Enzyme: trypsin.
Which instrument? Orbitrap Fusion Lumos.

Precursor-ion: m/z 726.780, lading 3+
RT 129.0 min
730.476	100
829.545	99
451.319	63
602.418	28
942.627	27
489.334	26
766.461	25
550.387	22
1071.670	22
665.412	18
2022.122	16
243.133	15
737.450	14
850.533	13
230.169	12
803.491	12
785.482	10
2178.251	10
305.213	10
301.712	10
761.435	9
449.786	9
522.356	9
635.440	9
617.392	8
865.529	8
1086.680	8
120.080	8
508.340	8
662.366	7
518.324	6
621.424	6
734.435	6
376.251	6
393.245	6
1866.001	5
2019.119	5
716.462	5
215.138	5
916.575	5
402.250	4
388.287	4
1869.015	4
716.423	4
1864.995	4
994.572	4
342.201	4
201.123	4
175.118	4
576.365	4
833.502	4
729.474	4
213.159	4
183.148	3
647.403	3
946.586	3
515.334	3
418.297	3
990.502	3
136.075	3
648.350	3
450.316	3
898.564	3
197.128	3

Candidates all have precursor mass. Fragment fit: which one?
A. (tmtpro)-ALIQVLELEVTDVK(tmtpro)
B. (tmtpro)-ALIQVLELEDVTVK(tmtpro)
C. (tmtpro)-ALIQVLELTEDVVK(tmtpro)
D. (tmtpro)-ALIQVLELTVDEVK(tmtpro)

A
In terms of matched b and y ions, the counts are 13 for A, 11 for B, 10 for C and 10 for D.

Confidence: 99%
Annotation:
mz,ion
451.319,y1
550.387,y2
665.412,y3
766.461,y4
865.529,y5
994.572,y6
376.251,b1
489.334,b2
602.418,b3
730.476,b4
829.545,b5
942.627,b6
1071.670,b7
647.403,y3-H2O
201.123,VT internal
213.159,VL internal
215.138,LE-CO internal
243.133,LE internal
342.201,VLE internal
305.213,whole tag
Probably co-isolated: (tmtpro)-SALASVIM(ox)GLSPILGK(tmtpro), charge 3, m/z 727.78; its peaks: y2 508.340, b3 576.365, y3 621.424, b5 734.435, b6 833.502, b7 946.586